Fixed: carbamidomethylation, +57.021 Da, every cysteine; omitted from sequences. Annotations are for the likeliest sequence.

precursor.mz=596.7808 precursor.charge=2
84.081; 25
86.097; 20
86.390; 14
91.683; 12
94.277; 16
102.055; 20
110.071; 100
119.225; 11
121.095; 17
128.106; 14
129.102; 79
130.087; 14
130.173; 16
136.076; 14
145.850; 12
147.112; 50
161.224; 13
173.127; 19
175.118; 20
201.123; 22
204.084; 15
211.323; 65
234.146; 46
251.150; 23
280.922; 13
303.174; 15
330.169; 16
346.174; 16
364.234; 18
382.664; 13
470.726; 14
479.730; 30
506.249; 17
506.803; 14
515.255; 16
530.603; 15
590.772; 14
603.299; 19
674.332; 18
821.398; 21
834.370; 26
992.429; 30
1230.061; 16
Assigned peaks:
* 110.071 = H immonium
* 136.076 = Y immonium
* 173.127 = a2
* 175.118 = y1
* 201.123 = b2
* 303.174 = y2
* 603.299 = y4
* 674.332 = y5
* 834.370 = y6
* 992.429 = y8
Best candidate: VTGTCAYHQR (confidence 0.99)
Mods: only the fixed ones
Elemental formula: C49H77N17O16S
Error: +1.3 ppm
Backbone bonds with an ion: 6 of 9
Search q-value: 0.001
Precursor neutral mass: 1191.547 Da

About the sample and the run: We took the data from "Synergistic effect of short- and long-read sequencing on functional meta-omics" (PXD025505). The sample: organism: human gut metagenome; material: feces; clinical group: healthy; extract: protein fraction from sequential DNA/RNA/protein extraction, in-gel tryptic digest. Digestion enzyme: trypsin. MS used: Q Exactive HF.